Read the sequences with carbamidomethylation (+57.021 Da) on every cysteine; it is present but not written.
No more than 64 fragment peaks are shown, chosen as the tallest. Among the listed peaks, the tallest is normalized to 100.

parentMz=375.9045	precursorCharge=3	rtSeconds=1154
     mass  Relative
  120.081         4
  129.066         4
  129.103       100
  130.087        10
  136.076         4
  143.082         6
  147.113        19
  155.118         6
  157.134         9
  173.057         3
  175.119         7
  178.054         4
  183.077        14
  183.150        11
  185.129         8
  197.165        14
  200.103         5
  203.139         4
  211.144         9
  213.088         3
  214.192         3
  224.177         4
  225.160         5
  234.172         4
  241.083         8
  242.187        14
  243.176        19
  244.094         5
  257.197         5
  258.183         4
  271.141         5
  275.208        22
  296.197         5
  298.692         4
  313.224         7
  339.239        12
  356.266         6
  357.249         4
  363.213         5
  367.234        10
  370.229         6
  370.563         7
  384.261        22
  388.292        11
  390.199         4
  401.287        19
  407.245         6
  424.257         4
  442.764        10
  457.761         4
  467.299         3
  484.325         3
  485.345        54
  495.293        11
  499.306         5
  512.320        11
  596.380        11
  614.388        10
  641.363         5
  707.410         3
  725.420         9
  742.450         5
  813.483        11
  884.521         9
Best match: KIAAQEPLKK (99%)
Modifications: none; Backbone bonds with an ion: 9 of 9; Taxon: Chlamydomonas reinhardtii; Measured neutral mass: 1124.692 Da; Order not shown by the fragments: none
Labelled peaks:
129.103: y1-H2O
130.087: y1-NH3
143.082: int. AA
147.113: y1
157.134: int. IA-CO
183.150: int. PL-CO
185.129: int. IA
200.103: int. AQ
211.144: int. PL
214.192: a2
224.177: b2-H2O
225.160: b2-NH3
242.187: b2
243.176: y4++
257.197: y2-H2O
258.183: y2-NH3
271.141: int. AAQ
275.208: y2
296.197: b3-NH3
298.692: y5-H2O++
313.224: b3
339.239: int. PLK
356.266: a4
363.213: y6-NH3++
367.234: b4-NH3
370.229: prec-NH3+++
370.563: prec-NH3+++ isotope
384.261: b4
388.292: y3
407.245: y7++
442.764: y8++
484.325: a5
485.345: y4
495.293: b5-NH3
499.306: y9++
512.320: b5
596.380: y5-H2O
614.388: y5
641.363: b6
725.420: y6-NH3
742.450: y6
813.483: y7
884.521: y8

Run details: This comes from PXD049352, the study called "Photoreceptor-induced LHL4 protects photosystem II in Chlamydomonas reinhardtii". Organism(s): Chlamydomonas reinhardtii. Protease for the digest: trypsin. The instrument in this experiment was Orbitrap Exploris 480.